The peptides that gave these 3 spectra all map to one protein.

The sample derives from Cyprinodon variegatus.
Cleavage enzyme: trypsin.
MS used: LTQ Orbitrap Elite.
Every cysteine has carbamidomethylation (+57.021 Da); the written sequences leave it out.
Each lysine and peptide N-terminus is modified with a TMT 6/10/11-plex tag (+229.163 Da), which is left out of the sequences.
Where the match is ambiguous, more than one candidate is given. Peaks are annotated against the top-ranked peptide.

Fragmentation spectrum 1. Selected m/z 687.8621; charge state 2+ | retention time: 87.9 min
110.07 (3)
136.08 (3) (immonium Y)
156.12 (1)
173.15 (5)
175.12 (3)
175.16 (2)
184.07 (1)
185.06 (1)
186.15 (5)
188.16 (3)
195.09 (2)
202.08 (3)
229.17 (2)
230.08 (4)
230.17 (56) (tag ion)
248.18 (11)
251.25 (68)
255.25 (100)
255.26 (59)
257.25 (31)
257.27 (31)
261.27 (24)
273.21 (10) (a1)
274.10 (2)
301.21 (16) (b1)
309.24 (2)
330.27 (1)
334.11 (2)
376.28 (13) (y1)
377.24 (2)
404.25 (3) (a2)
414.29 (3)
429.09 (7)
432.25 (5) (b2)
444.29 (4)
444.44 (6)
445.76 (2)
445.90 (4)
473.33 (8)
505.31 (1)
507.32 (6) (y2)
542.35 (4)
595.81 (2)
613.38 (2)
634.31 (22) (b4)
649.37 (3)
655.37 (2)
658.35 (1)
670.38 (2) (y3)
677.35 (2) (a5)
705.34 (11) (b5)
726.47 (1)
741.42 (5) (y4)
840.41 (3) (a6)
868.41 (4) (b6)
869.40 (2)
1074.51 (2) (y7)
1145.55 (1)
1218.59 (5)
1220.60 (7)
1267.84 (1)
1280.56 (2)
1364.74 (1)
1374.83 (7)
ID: AMSDAYMK
Estimated confidence: 0.99
Alternative assignments: none

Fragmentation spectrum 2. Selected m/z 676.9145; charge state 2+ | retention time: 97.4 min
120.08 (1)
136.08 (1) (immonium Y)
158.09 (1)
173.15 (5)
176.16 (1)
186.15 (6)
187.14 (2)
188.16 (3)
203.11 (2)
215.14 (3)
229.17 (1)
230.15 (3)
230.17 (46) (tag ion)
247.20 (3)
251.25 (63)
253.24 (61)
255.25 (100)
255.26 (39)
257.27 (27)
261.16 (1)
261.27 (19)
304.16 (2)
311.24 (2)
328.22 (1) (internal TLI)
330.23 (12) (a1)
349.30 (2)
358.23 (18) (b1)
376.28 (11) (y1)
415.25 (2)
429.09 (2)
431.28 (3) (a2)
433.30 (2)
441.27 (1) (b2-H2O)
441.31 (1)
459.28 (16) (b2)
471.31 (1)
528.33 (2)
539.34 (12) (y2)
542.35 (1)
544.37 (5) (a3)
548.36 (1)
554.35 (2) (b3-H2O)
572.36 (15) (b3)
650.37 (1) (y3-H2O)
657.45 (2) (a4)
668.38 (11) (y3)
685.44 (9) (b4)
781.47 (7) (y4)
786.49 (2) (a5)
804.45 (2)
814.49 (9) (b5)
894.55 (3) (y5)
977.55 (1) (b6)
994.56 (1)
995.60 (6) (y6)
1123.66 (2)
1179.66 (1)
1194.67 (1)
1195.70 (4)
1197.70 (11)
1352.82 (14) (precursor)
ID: QTLIEYK
Estimated confidence: 0.99
Alternative assignments: none

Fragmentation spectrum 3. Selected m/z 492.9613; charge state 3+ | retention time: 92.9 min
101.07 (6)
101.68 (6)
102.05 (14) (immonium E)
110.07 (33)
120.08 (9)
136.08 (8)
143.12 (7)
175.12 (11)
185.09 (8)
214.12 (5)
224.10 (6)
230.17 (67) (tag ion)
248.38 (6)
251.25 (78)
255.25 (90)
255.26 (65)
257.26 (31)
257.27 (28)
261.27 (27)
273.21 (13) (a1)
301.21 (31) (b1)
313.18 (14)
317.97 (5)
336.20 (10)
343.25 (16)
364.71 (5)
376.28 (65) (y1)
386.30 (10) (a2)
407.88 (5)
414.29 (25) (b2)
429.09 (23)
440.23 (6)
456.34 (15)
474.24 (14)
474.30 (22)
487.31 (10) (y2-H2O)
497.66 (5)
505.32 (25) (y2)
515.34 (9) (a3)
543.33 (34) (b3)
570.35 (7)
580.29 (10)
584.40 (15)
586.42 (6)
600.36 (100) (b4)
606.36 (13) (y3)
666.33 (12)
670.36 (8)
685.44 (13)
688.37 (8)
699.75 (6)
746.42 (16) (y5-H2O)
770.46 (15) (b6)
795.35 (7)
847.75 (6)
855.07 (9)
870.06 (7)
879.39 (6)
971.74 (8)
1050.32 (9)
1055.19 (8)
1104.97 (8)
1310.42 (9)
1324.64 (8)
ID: AIEGLGTTEK
Estimated confidence: 0.99
Alternative assignments: none

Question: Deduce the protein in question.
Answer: Annexin (A0A3Q2CUX3).

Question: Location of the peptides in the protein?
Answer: AIEGLGTTEK (47-56), AMSDAYMK (144-151), QTLIEYK (228-234).

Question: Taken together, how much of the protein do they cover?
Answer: 25/340 residues (7%).